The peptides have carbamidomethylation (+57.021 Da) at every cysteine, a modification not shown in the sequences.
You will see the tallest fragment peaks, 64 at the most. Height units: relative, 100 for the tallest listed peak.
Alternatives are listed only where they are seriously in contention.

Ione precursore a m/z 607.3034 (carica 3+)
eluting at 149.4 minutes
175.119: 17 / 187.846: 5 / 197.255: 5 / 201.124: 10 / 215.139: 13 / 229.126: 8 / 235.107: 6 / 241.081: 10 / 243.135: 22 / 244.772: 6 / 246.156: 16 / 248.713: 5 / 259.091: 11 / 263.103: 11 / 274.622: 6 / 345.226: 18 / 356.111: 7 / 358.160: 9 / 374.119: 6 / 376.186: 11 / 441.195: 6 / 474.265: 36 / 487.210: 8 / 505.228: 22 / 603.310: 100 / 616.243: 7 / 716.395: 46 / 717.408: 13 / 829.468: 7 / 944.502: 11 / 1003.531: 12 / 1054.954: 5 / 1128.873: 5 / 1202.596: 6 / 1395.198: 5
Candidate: FDIEIEEDLIEEVAR
ID confidence: 99%
Formula: C80H126N18O30; Calculated mass: 1818.8887 Da; Precursor error: -0.2 ppm; Intensity explained: 82%; Cleavages seen: 12 of 14; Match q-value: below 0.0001; Protein: Phenylalanine--tRNA ligase beta subunit (pheT, Q1LP75); Position in protein: 462-476
Identified fragments:
- y1+, 175.119
- y2+, 246.156
- y3+, 345.226
- y4+, 474.265
- y5+, 603.310
- y6+, 716.395
- y7+, 829.468
- y8+, 944.502
- y10+, 1202.596
- b2+, 263.103
- b3+, 376.186
- b4+, 505.228
- y2-NH3+, 229.126
- b4-H2O+, 487.210
- a2+, 235.107
- int(IE-CO), 215.139
- int(EE-H2O), 241.081
- int(IE), 243.135
- int(EE), 259.091
- int(EED-H2O), 356.111
- int(DIE), 358.160
- int(EED), 374.119

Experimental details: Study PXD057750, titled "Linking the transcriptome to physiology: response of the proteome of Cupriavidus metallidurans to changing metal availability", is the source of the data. The material is from Cupriavidus metallidurans CH34. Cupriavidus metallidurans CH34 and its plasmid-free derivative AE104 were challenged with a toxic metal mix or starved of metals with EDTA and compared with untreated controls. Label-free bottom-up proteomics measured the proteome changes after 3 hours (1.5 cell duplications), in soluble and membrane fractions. Conditions of this sample: medium: Tris-buffered mineral salt medium with sodium gluconate. Digest: trypsin. Mass spectrometer: Orbitrap Exploris 480. Fragmentation method: HCD.